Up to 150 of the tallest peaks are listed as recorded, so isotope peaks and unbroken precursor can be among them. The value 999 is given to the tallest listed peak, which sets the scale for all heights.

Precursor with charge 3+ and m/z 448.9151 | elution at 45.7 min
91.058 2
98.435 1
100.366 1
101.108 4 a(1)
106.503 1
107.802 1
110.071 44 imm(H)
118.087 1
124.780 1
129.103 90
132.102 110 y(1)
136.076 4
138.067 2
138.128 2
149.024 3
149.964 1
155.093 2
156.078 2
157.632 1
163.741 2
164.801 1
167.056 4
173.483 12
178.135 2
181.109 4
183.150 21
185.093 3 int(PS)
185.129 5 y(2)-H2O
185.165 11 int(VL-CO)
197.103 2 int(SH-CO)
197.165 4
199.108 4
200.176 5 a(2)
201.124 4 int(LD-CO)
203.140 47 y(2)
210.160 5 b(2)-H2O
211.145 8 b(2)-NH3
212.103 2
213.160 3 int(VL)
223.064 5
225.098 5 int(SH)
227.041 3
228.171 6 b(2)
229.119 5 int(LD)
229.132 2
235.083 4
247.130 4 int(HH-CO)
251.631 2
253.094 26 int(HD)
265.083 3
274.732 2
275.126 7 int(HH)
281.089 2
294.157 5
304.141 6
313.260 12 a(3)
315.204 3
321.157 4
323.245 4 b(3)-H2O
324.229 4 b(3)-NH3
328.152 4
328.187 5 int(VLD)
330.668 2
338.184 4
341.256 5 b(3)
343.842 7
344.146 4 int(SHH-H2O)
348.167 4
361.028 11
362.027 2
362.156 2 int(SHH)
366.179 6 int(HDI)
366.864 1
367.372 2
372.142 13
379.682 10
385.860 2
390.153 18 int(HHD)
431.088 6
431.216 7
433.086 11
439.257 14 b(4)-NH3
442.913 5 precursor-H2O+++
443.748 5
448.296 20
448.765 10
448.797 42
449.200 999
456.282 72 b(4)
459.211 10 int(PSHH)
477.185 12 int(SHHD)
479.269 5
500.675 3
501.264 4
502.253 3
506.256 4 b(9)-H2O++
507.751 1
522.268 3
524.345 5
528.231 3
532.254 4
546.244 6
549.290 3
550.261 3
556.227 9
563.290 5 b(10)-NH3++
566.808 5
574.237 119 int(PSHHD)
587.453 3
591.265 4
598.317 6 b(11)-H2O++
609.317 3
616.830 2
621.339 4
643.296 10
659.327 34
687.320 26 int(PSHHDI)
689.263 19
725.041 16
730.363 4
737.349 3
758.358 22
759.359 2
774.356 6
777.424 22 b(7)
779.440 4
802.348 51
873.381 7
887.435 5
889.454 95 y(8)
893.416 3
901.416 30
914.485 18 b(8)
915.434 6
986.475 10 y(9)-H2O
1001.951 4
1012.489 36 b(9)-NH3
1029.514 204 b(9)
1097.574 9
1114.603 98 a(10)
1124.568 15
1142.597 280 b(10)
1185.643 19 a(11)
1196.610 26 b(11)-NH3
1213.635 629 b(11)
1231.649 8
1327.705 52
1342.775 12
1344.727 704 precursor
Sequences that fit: {"KVLDPSHHDIAL": 0.99}
Precursor mass error: +2.8 ppm; Intensity explained: 61%; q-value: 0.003; From protein: Non-receptor tyrosine-protein kinase TYK2 (TYK2, P29597); Location: 642-653; Species: Homo sapiens; Order not fixed by the main ion series: K1-V2, P5-H7

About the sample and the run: Taxon: Homo sapiens. Sample details: run type: fraction series; strain: SK-N-MC expressing HLA-A*02:01; material: cells; health: Ewing sarcoma; treatment: untreated; extract: HLA class I peptides (bb7.2 immunoprecipitation); fraction: 8. The peptides were measured without protease digestion. Spectra from Orbitrap Fusion.